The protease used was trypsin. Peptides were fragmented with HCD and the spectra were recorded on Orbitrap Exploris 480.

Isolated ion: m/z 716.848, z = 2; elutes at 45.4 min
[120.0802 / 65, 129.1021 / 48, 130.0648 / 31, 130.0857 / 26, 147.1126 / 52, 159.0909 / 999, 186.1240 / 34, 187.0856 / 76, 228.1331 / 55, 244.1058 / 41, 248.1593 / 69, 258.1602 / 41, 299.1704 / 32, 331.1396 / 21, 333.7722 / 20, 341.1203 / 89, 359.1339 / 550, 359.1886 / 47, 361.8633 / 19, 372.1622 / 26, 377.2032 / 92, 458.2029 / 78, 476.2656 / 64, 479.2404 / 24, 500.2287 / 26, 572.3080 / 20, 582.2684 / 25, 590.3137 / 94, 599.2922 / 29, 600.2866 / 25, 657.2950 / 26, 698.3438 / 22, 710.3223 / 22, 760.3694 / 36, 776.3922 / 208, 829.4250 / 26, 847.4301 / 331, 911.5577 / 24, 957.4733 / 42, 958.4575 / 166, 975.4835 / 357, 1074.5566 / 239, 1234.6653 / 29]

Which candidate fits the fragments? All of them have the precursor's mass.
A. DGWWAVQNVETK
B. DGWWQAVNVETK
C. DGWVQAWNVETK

DGWVQAWNVETK, listed as C.

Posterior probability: 0.99
Assignments: 147.1126 y_1, 248.1593 y_2, 377.2032 y_3, 476.2656 y_4, 590.3137 y_5, 776.3922 y_6, 847.4301 y_7, 975.4835 y_8, 1074.5566 y_9, 359.1339 b_3, 458.2029 b_4, 657.2950 b_6, 129.1021 y_1-H2O, 130.0857 y_1-NH3, 359.1886 y_3-H2O, 572.3080 y_5-H2O, 829.4250 y_7-H2O, 957.4733 y_8-H2O, 958.4575 y_8-NH3, 479.2404 y_8-H2O++, 341.1203 b_3-H2O, 331.1396 a_3, 228.1331 int VQ, 244.1058 int GW, 299.1704 int VQA, 159.0909 imm(W)